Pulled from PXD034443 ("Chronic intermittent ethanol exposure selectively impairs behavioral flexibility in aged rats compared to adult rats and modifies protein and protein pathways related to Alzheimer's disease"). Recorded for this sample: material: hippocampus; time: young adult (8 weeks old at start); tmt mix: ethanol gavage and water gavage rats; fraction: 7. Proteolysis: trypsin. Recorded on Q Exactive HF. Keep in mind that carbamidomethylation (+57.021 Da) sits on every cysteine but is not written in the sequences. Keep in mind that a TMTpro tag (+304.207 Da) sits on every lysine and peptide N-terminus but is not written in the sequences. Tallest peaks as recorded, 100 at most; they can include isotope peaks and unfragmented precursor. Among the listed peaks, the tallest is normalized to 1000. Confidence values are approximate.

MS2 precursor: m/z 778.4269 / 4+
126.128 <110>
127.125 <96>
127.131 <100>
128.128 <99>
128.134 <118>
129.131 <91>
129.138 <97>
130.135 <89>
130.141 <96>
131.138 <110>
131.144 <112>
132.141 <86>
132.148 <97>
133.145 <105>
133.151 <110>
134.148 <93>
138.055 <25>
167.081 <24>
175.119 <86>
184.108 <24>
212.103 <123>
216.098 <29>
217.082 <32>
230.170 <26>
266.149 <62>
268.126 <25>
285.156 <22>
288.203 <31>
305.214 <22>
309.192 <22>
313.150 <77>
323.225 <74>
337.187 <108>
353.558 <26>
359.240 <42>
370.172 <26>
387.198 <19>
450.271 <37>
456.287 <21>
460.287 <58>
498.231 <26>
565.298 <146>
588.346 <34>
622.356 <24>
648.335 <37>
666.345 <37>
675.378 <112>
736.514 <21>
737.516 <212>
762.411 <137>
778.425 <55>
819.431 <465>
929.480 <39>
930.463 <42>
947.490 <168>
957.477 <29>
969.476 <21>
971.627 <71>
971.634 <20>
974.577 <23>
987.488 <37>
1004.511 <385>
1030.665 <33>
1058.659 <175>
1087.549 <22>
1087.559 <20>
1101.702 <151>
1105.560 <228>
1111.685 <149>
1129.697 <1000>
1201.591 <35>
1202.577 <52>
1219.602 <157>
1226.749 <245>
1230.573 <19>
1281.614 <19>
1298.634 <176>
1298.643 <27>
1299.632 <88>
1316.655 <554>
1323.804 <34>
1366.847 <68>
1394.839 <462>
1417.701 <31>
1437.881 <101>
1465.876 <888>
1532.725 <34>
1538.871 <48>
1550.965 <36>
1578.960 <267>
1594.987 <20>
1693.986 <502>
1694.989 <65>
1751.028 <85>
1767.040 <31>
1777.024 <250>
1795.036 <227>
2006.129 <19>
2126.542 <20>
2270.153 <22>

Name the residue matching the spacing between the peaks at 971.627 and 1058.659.
The gap amounts to 87.032; the matching residue is serine (S) at residue mass 87.032.

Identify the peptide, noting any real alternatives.
KPHSAPPAAIDTPNTGQGSSQTALR
Est. probability: 99%

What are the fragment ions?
[(1129.70, "b5"), (1465.88, "b9"), (1316.66, "y13"), (1693.99, "b11"), (819.43, "y8"), (1394.84, "b8"), (1004.51, "y10"), (1578.96, "b10"), (1777.02, "b12-H2O"), (1226.75, "b6"), (1105.56, "y11"), (1795.04, "b12"), (737.52, "b1"), (1058.66, "b4"), (947.49, "y9"), (1219.60, "y12"), (1101.70, "a5"), (1111.69, "b5-H2O"), (565.30, "PPAAID internal"), (762.41, "y7"), (212.10, "PN internal"), (128.13, "reporter ion"), (131.14, "reporter ion"), (675.38, "y6"), (126.13, "reporter ion"), (133.15, "reporter ion"), (131.14, "reporter ion"), (337.19, "APPA internal"), (133.15, "reporter ion"), (1437.88, "a9"), (127.13, "reporter ion"), (128.13, "reporter ion"), (132.15, "reporter ion"), (129.14, "reporter ion"), (130.14, "reporter ion"), (127.13, "reporter ion"), (134.15, "reporter ion"), (129.13, "reporter ion"), (130.14, "reporter ion"), (132.14, "reporter ion"), (175.12, "y1"), (313.15, "TPN internal"), (971.63, "b3"), (1366.85, "a8"), (1694.99, "b11 isotope"), (266.15, "APP internal"), (460.29, "y4"), (778.43, "prec^4+"), (1202.58, "y12-NH3"), (359.24, "y3"), (930.46, "y9-NH3"), (929.48, "y9-H2O"), (987.49, "y10-NH3"), (450.27, "PPAAI internal"), (1550.97, "a10"), (1201.59, "y12-H2O"), (588.35, "y5"), (1323.80, "b7"), (1532.73, "y15"), (1030.67, "a4"), (217.08, "DT internal"), (288.20, "y2"), (1417.70, "y14"), (1767.04, "a12"), (216.10, "NT internal"), (1298.64, "y13-H2O"), (370.17, "PNTG internal"), (498.23, "PNTGQ internal"), (353.56, "b4^3+"), (184.11, "PN-CO internal"), (1087.55, "y11-H2O"), (305.21, "intact tag"), (2006.13, "b14")]

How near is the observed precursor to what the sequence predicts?
m/z (calc) = 778.4264; error = +0.6 ppm.

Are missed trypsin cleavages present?
Zero.

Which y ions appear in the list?
y1, y2, y3, y4, y5, y6, y7, y8, y9, y10, y11, y12, y13, y14 and y15.